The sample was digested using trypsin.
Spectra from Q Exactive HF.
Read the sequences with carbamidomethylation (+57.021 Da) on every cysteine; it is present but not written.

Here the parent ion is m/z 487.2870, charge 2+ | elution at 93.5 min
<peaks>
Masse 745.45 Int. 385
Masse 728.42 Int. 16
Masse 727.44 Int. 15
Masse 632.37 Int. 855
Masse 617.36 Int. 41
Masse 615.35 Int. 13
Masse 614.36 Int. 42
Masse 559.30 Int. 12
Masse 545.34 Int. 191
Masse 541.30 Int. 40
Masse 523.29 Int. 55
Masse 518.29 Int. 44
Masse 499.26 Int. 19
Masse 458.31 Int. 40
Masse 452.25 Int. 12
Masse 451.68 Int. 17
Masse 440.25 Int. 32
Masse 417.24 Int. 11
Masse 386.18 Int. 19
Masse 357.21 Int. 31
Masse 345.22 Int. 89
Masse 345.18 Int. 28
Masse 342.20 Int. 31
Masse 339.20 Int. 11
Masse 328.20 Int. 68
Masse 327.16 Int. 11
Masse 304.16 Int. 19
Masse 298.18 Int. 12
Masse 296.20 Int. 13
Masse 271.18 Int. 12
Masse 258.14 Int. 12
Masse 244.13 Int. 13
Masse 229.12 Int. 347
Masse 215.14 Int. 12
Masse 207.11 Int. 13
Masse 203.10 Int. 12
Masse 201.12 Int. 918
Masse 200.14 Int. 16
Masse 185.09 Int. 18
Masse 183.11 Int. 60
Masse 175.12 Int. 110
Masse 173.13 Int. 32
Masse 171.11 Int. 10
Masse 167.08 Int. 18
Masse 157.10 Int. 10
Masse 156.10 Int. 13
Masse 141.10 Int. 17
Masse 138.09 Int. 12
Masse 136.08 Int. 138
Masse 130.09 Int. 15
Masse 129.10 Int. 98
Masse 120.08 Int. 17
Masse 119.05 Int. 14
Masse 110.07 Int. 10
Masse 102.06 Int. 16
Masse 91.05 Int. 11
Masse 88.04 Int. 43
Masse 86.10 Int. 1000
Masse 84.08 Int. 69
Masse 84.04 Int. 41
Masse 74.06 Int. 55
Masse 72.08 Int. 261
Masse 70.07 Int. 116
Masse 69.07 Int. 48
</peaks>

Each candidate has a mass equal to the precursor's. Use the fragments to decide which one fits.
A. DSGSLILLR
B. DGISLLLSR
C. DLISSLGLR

Candidate C. How many b and y ions does each candidate match? 1 for A, 1 for B and 8 for C.

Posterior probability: 0.99
Matched peaks:
| m/z | ion |
|---|---|
| 86.10 | immonium L/I |
| 88.04 | a1 |
| 171.11 | int LG |
| 175.12 | y1 |
| 201.12 | a2 |
| 229.12 | b2 |
| 258.14 | int SLG |
| 271.18 | y2-NH3 |
| 328.20 | y3-NH3 |
| 342.20 | b3 |
| 345.18 | int SSLG |
| 345.22 | y3 |
| 458.31 | y4 |
| 545.34 | y5 |
| 614.36 | y6-H2O |
| 615.35 | y6-NH3 |
| 632.37 | y6 |
| 727.44 | y7-H2O |
| 728.42 | y7-NH3 |
| 745.45 | y7 |